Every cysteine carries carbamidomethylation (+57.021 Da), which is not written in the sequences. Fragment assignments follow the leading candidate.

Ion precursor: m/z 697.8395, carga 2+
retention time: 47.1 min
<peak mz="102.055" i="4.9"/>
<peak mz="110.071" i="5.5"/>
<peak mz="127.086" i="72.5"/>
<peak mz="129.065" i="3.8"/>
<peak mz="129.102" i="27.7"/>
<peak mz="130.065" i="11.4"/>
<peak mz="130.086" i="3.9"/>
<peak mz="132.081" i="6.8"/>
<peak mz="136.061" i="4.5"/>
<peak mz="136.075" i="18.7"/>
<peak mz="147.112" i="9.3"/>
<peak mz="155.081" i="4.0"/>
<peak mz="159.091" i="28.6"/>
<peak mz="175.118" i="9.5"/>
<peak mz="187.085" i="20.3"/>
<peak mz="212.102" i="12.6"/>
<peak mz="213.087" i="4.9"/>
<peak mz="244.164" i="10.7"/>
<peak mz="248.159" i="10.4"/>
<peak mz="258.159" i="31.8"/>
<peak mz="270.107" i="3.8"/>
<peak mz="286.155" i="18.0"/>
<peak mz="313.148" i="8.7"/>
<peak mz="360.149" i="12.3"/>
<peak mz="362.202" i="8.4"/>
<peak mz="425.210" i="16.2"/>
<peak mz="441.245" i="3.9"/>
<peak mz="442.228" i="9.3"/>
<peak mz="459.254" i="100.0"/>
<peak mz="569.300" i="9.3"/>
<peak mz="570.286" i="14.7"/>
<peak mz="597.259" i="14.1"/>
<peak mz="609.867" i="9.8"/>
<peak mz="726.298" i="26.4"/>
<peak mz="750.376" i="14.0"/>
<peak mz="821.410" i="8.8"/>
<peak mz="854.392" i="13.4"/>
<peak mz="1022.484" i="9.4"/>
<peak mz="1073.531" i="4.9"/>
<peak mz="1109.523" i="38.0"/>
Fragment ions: 147.112 = y1+ | 248.159 = y2+ | 362.202 = y3+ | 459.254 = y4+ | 750.376 = y6+ | 821.410 = y7+ | 1022.484 = y9+ | 1109.523 = y10+ | 286.155 = b2+ | 129.102 = y1-H2O+ | 130.086 = y1-NH3+ | 441.245 = y4-H2O+ | 442.228 = y4-NH3+ | 569.300 = y5-H2O+ | 570.286 = y5-NH3+ | 258.159 = a2+ | 212.102 = internal PN | 313.148 = internal PNT | 360.149 = internal SSNA | 136.075 = immonium Y | 159.091 = immonium W
Sequence: VWSSNAYQPNTK (prob. 99%)
Molecular formula: C62H91N17O20
Theoretical neutral mass: 1393.6626 Da
Share of listed intensity explained: 62%
Bonds covered: 8 of 11
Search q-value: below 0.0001
Protein: B30.2/SPRY domain-containing protein (MEDL_60654, A0A8S3UXC0)
Location: 156-167

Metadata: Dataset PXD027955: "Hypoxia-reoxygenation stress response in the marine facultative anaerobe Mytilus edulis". The sample under study is from Mytilus edulis. Conditions of this sample: material: digestive gland mitochondria; extract: phosphoprotein enrichment; treatment: normoxic control. The digestion used trypsin. The spectra were recorded on Q Exactive.